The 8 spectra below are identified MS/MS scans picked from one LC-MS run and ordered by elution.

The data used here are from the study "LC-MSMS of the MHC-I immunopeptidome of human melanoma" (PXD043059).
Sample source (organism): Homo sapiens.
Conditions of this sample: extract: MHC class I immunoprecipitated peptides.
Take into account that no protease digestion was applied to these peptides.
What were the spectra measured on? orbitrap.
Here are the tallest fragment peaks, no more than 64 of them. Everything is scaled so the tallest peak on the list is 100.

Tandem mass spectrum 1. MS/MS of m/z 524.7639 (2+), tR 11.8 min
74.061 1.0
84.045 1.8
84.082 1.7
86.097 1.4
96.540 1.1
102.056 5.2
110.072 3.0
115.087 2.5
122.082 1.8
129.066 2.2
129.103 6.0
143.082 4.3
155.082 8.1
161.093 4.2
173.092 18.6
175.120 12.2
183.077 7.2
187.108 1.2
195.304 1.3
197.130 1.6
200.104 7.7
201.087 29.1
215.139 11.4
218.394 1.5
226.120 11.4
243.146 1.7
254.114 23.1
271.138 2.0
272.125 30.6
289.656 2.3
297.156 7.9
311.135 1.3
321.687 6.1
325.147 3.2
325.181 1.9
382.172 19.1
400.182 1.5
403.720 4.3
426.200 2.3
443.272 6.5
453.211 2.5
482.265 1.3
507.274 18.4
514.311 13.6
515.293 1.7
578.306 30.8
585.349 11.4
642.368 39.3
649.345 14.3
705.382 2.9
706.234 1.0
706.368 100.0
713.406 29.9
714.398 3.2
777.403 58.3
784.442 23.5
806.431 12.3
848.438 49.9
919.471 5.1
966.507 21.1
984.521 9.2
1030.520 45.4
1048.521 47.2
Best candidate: EAAAGAAGM[+15.9949]KR (very strong, 99%)
Identified fragments:
74.061 1.0 ?
84.045 1.8 imm E-H2O
84.082 1.7 imm K-NH3
86.097 1.4 ?
96.540 1.1 ?
102.056 5.2 a1
110.072 3.0 ?
115.087 2.5 internal AA-CO
122.082 1.8 ?
129.066 2.2 internal AG
129.103 6.0 ?
143.082 4.3 internal AA
155.082 8.1 ?
161.093 4.2 ?
173.092 18.6 a2
175.120 12.2 y1
183.077 7.2 b2-H2O
187.108 1.2 ?
195.304 1.3 ?
197.130 1.6 ?
200.104 7.7 internal AAG
201.087 29.1 b2
215.139 11.4 ?
218.394 1.5 ?
226.120 11.4 ?
243.146 1.7 ?
254.114 23.1 b3-H2O
271.138 2.0 internal AAAG
272.125 30.6 b3
289.656 2.3 y5++
297.156 7.9 ?
311.135 1.3 ?
321.687 6.1 ?
325.147 3.2 b4-H2O
325.181 1.9 y6++
382.172 19.1 b5-H2O
400.182 1.5 b5
403.720 4.3 ?
426.200 2.3 ?
443.272 6.5 y4-CH4SO
453.211 2.5 b6-H2O
482.265 1.3 ?
507.274 18.4 y4
514.311 13.6 y5-CH4SO
515.293 1.7 ?
578.306 30.8 y5
585.349 11.4 y6-CH4SO
642.368 39.3 y7-CH4SO
649.345 14.3 y6
705.382 2.9 ?
706.234 1.0 ?
706.368 100.0 y7
713.406 29.9 y8-CH4SO
714.398 3.2 ?
777.403 58.3 y8
784.442 23.5 y9-CH4SO
806.431 12.3 ?
848.438 49.9 y9
919.471 5.1 y10
966.507 21.1 ?
984.521 9.2 ?
1030.520 45.4 ?
1048.521 47.2 parent

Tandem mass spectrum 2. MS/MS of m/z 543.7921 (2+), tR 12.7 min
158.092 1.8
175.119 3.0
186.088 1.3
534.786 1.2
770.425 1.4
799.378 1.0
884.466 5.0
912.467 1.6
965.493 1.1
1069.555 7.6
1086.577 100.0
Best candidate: NANSRQQIR (strong, 90%)
Identified fragments:
158.092 1.8 a2
175.119 3.0 y1
186.088 1.3 b2
534.786 1.2 parent-H2O++
770.425 1.4 y6-NH3
799.378 1.0 b7
884.466 5.0 y7-NH3
912.467 1.6 b8
965.493 1.1 ?
1069.555 7.6 ?
1086.577 100.0 parent

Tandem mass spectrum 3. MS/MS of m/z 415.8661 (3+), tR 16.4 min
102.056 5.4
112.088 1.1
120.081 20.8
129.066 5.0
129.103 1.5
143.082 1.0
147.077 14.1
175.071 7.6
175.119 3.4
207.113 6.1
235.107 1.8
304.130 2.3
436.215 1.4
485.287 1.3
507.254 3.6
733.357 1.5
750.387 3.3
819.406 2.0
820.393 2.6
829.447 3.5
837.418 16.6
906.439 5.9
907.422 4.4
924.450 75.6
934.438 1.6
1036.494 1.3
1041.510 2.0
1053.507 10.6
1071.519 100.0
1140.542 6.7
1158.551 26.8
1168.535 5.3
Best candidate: SSFSSSRASSSR (very strong, 99%)
Identified fragments:
102.056 5.4 ?
112.088 1.1 imm R-NH3
120.081 20.8 imm F
129.066 5.0 ?
129.103 1.5 ?
143.082 1.0 ?
147.077 14.1 a2
175.071 7.6 b2
175.119 3.4 y1
207.113 6.1 internal SF-CO
235.107 1.8 internal SF
304.130 2.3 b3-H2O
436.215 1.4 y4
485.287 1.3 ?
507.254 3.6 y5
733.357 1.5 y7-NH3
750.387 3.3 y7
819.406 2.0 y8-H2O
820.393 2.6 y8-NH3
829.447 3.5 ?
837.418 16.6 y8
906.439 5.9 y9-H2O
907.422 4.4 y9-NH3
924.450 75.6 y9
934.438 1.6 ?
1036.494 1.3 ?
1041.510 2.0 ?
1053.507 10.6 y10-H2O
1071.519 100.0 y10
1140.542 6.7 y11-H2O
1158.551 26.8 y11
1168.535 5.3 ?

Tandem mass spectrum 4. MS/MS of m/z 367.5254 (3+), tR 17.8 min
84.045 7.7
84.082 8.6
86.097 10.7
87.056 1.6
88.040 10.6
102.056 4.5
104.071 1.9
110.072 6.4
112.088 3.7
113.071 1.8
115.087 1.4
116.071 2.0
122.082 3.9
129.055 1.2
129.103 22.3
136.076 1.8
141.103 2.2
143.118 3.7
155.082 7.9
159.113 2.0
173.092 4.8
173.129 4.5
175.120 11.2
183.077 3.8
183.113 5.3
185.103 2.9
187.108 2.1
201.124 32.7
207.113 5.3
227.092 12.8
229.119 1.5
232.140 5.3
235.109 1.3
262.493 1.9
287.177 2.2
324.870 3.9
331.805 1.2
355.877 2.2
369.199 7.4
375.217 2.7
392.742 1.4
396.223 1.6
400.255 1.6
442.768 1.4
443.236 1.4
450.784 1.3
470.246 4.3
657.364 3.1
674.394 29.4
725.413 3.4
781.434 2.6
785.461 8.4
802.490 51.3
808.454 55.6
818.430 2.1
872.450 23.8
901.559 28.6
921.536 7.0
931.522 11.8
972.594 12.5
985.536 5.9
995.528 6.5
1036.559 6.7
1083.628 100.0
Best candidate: DIM[+15.9949]RVTHGR (very strong, 99%)
Identified fragments:
84.045 7.7 ?
84.082 8.6 ?
86.097 10.7 imm L/I
87.056 1.6 ?
88.040 10.6 a1
102.056 4.5 ?
104.071 1.9 ?
110.072 6.4 imm H
112.088 3.7 imm R-NH3
113.071 1.8 ?
115.087 1.4 ?
116.071 2.0 ?
122.082 3.9 ?
129.055 1.2 ?
129.103 22.3 ?
136.076 1.8 ?
141.103 2.2 ?
143.118 3.7 ?
155.082 7.9 ?
159.113 2.0 ?
173.092 4.8 ?
173.129 4.5 ?
175.120 11.2 y1
183.077 3.8 ?
183.113 5.3 ?
185.103 2.9 y3++
187.108 2.1 ?
201.124 32.7 a2
207.113 5.3 ?
227.092 12.8 ?
229.119 1.5 b2
232.140 5.3 y2
235.109 1.3 ?
262.493 1.9 ?
287.177 2.2 ?
324.870 3.9 ?
331.805 1.2 ?
355.877 2.2 ?
369.199 7.4 y3
375.217 2.7 ?
392.742 1.4 ?
396.223 1.6 ?
400.255 1.6 ?
442.768 1.4 ?
443.236 1.4 ?
450.784 1.3 ?
470.246 4.3 y4
657.364 3.1 ?
674.394 29.4 ?
725.413 3.4 y6
781.434 2.6 ?
785.461 8.4 ?
802.490 51.3 ?
808.454 55.6 y7-CH4SO
818.430 2.1 ?
872.450 23.8 y7
901.559 28.6 ?
921.536 7.0 y8-CH4SO
931.522 11.8 ?
972.594 12.5 ?
985.536 5.9 y8
995.528 6.5 ?
1036.559 6.7 ?
1083.628 100.0 ?

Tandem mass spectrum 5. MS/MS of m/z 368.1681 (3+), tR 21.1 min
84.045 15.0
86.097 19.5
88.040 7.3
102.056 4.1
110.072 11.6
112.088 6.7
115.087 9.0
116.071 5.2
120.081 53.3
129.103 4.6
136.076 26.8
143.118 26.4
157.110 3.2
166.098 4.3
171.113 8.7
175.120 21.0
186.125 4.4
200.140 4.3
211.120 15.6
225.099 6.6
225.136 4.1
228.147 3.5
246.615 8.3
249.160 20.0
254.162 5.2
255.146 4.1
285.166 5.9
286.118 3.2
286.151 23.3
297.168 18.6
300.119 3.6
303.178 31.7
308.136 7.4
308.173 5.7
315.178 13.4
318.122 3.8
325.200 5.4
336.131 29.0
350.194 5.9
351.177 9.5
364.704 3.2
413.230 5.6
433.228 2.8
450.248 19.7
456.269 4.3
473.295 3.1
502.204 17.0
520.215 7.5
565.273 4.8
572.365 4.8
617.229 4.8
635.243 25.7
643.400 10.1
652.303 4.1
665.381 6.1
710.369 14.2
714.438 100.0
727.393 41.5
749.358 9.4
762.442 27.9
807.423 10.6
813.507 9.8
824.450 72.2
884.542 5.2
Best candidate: ESHPSDFQR (very strong, 99%)
Identified fragments:
84.045 15.0 imm E-H2O
86.097 19.5 ?
88.040 7.3 imm D
102.056 4.1 a1
110.072 11.6 imm H
112.088 6.7 imm R-NH3
115.087 9.0 ?
116.071 5.2 ?
120.081 53.3 imm F
129.103 4.6 ?
136.076 26.8 ?
143.118 26.4 ?
157.110 3.2 y1-H2O
166.098 4.3 ?
171.113 8.7 ?
175.120 21.0 y1
186.125 4.4 ?
200.140 4.3 ?
211.120 15.6 ?
225.099 6.6 ?
225.136 4.1 ?
228.147 3.5 ?
246.615 8.3 ?
249.160 20.0 ?
254.162 5.2 ?
255.146 4.1 ?
285.166 5.9 y2-H2O
286.118 3.2 ?
286.151 23.3 y2-NH3
297.168 18.6 ?
300.119 3.6 internal PSD
303.178 31.7 y2
308.136 7.4 ?
308.173 5.7 ?
315.178 13.4 ?
318.122 3.8 b6-H2O++
325.200 5.4 ?
336.131 29.0 b3-H2O
350.194 5.9 ?
351.177 9.5 ?
364.704 3.2 ?
413.230 5.6 ?
433.228 2.8 ?
450.248 19.7 y3
456.269 4.3 ?
473.295 3.1 ?
502.204 17.0 ?
520.215 7.5 b5-H2O
565.273 4.8 y4
572.365 4.8 ?
617.229 4.8 ?
635.243 25.7 b6-H2O
643.400 10.1 ?
652.303 4.1 y5
665.381 6.1 ?
710.369 14.2 ?
714.438 100.0 ?
727.393 41.5 ?
749.358 9.4 y6
762.442 27.9 ?
807.423 10.6 ?
813.507 9.8 ?
824.450 72.2 ?
884.542 5.2 ?

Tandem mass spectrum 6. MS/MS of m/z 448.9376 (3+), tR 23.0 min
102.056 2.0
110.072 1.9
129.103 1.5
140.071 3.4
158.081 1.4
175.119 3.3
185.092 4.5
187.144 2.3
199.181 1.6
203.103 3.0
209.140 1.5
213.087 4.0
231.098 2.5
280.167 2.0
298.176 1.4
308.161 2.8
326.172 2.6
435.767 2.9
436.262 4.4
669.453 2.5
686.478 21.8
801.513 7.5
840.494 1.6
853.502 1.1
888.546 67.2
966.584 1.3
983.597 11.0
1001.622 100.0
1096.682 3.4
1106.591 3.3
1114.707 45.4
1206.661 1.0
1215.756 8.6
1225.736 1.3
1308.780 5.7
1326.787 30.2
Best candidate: ETILSDKKRVR (very strong, 99%)
Identified fragments:
102.056 2.0 a1
110.072 1.9 ?
129.103 1.5 ?
140.071 3.4 ?
158.081 1.4 ?
175.119 3.3 y1
185.092 4.5 ?
187.144 2.3 ?
199.181 1.6 ?
203.103 3.0 a2
209.140 1.5 ?
213.087 4.0 b2-H2O
231.098 2.5 b2
280.167 2.0 ?
298.176 1.4 ?
308.161 2.8 ?
326.172 2.6 b3-H2O
435.767 2.9 y7-H2O++
436.262 4.4 y7-NH3++
669.453 2.5 y5-NH3
686.478 21.8 y5
801.513 7.5 y6
840.494 1.6 ?
853.502 1.1 ?
888.546 67.2 y7
966.584 1.3 ?
983.597 11.0 ?
1001.622 100.0 y8
1096.682 3.4 ?
1106.591 3.3 ?
1114.707 45.4 y9
1206.661 1.0 ?
1215.756 8.6 y10
1225.736 1.3 ?
1308.780 5.7 ?
1326.787 30.2 ?

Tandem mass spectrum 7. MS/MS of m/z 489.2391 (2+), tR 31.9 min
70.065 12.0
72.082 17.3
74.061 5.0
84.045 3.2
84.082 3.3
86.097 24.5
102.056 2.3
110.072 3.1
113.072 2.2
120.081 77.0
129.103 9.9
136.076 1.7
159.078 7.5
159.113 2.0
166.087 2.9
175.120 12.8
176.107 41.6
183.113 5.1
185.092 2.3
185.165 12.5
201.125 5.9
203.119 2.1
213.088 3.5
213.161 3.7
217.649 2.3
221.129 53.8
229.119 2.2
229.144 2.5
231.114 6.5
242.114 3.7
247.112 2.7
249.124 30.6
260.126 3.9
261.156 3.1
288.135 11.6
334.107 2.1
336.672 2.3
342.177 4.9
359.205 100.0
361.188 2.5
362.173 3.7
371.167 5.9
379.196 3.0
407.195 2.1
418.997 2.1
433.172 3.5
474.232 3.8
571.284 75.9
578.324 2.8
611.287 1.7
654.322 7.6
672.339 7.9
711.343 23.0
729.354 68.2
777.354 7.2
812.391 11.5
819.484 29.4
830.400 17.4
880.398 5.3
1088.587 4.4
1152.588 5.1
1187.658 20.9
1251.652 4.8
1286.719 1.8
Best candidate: FTGTPDPSR (very strong, 99%)
Identified fragments:
70.065 12.0 imm P
72.082 17.3 ?
74.061 5.0 imm T
84.045 3.2 ?
84.082 3.3 ?
86.097 24.5 ?
102.056 2.3 ?
110.072 3.1 ?
113.072 2.2 ?
120.081 77.0 imm F
129.103 9.9 ?
136.076 1.7 ?
159.078 7.5 internal TG
159.113 2.0 ?
166.087 2.9 ?
175.120 12.8 y1
176.107 41.6 ?
183.113 5.1 ?
185.092 2.3 internal PS
185.165 12.5 ?
201.125 5.9 ?
203.119 2.1 ?
213.088 3.5 internal PD
213.161 3.7 ?
217.649 2.3 ?
221.129 53.8 a2
229.119 2.2 ?
229.144 2.5 ?
231.114 6.5 b2-H2O
242.114 3.7 internal TGT-H2O
247.112 2.7 ?
249.124 30.6 b2
260.126 3.9 internal TGT
261.156 3.1 ?
288.135 11.6 b3-H2O
334.107 2.1 ?
336.672 2.3 y6++
342.177 4.9 y3-NH3
359.205 100.0 y3
361.188 2.5 ?
362.173 3.7 ?
371.167 5.9 ?
379.196 3.0 a4
407.195 2.1 b4
418.997 2.1 ?
433.172 3.5 ?
474.232 3.8 y4
571.284 75.9 y5
578.324 2.8 ?
611.287 1.7 ?
654.322 7.6 y6-H2O
672.339 7.9 y6
711.343 23.0 y7-H2O
729.354 68.2 y7
777.354 7.2 ?
812.391 11.5 y8-H2O
819.484 29.4 ?
830.400 17.4 y8
880.398 5.3 ?
1088.587 4.4 ?
1152.588 5.1 ?
1187.658 20.9 ?
1251.652 4.8 ?
1286.719 1.8 ?

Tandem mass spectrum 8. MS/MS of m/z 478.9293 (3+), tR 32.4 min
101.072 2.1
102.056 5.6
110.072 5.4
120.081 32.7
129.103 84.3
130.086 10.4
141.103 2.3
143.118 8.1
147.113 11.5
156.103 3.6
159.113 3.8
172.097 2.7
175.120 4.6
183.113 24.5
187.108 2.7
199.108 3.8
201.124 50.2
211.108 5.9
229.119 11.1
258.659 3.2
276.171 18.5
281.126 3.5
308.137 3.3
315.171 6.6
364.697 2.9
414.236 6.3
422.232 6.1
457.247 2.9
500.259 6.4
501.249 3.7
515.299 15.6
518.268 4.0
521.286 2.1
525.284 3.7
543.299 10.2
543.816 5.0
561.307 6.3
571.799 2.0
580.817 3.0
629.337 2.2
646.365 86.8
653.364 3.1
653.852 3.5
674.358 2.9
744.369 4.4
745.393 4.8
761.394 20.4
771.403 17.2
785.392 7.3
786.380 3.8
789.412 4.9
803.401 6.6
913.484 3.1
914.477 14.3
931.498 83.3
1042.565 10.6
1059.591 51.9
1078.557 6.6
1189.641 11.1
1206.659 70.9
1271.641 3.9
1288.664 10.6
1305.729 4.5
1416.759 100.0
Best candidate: EVFKGIDNRTQK (very strong, 99%)
Identified fragments:
101.072 2.1 imm Q
102.056 5.6 a1
110.072 5.4 ?
120.081 32.7 imm F
129.103 84.3 y1-H2O
130.086 10.4 y1-NH3
141.103 2.3 ?
143.118 8.1 ?
147.113 11.5 y1
156.103 3.6 ?
159.113 3.8 ?
172.097 2.7 ?
175.120 4.6 ?
183.113 24.5 ?
187.108 2.7 ?
199.108 3.8 ?
201.124 50.2 a2
211.108 5.9 b2-H2O
229.119 11.1 b2
258.659 3.2 ?
276.171 18.5 internal FK
281.126 3.5 ?
308.137 3.3 ?
315.171 6.6 y5-NH3++
364.697 2.9 ?
414.236 6.3 internal KGID
422.232 6.1 ?
457.247 2.9 y8-H2O++
500.259 6.4 internal NRTQ
501.249 3.7 ?
515.299 15.6 y4-NH3
518.268 4.0 ?
521.286 2.1 ?
525.284 3.7 ?
543.299 10.2 b5-H2O
543.816 5.0 ?
561.307 6.3 b5
571.799 2.0 b10-H2O++
580.817 3.0 ?
629.337 2.2 y5-NH3
646.365 86.8 y5
653.364 3.1 y11++
653.852 3.5 ?
674.358 2.9 ?
744.369 4.4 y6-NH3
745.393 4.8 ?
761.394 20.4 y6
771.403 17.2 b7-H2O
785.392 7.3 ?
786.380 3.8 ?
789.412 4.9 b7
803.401 6.6 ?
913.484 3.1 y8-H2O
914.477 14.3 y8-NH3
931.498 83.3 y8
1042.565 10.6 y9-NH3
1059.591 51.9 y9
1078.557 6.6 ?
1189.641 11.1 y10-NH3
1206.659 70.9 y10
1271.641 3.9 b11-NH3
1288.664 10.6 b11
1305.729 4.5 y11
1416.759 100.0 ?